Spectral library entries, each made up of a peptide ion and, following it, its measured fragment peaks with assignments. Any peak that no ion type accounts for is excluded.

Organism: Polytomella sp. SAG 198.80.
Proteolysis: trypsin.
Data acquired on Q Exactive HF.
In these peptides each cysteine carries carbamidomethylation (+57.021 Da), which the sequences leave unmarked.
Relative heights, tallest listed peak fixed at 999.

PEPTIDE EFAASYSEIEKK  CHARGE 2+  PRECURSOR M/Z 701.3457
129.103	240	y1-H2O
147.113	91	y1
249.124	238	a2
277.117	86	b2
330.143	122	b3-H2O
348.157	112	b3
733.412	540	y6
896.471	491	y7
965.481	167	y8-H2O
983.505	999	y8
1054.548	881	y9
1125.590	887	y10
Estimated probability: 99%